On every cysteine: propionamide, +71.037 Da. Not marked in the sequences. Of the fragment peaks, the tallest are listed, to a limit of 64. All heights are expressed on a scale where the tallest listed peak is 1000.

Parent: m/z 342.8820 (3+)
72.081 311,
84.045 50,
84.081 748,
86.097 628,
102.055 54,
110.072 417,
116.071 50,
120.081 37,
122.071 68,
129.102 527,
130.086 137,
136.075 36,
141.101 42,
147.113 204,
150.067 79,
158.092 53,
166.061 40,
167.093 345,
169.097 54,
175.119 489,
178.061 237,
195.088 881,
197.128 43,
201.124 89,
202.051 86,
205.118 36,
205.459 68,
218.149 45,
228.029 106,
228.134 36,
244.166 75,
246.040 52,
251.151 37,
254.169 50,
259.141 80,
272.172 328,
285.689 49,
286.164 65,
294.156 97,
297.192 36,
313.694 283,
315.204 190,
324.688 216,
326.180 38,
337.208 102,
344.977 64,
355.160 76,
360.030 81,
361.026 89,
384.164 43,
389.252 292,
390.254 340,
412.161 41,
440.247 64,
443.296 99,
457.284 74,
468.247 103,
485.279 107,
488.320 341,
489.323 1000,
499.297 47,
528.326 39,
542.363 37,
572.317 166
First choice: KENIVKPAK
Certainty: 0.99
PTMs: none
Formula: C46H83N13O13
Calculated monoisotopic mass: 1025.6233 Da
Matched intensity: 33%
Source protein: E3 ubiquitin-protein ligase RBBP6 (RBBP6, Q7Z6E9)
Protein positions: 1031-1039
Species: Homo sapiens
Measured neutral mass: 1025.624 Da
Residues the ladder does not order: K1-I4
Fragment annotation: 72.081 = immonium V, 84.045 = immonium E-H2O, 84.081 = immonium K-NH3, 86.097 = immonium L/I, 102.055 = immonium E, 129.102 = y_1-H2O, 130.086 = y_1-NH3, 147.113 = y_1, 201.124 = y_2-NH3, 218.149 = y_2, 297.192 = y_3-H2O, 315.204 = y_3, 337.208 = precursor-NH3 3+, 355.160 = b_3-NH3, 443.296 = y_4, 468.247 = b_4-NH3, 485.279 = b_4, 542.363 = y_5

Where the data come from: The sample was obtained from Homo sapiens. Experimental condition: material: anti-Flag immunoprecipitate from whole-cell lysate; extract: Flag affinity pull-down, SDS-PAGE gel bands. The digesting enzyme was trypsin. Which instrument and fragmentation? Q Exactive HF and HCD.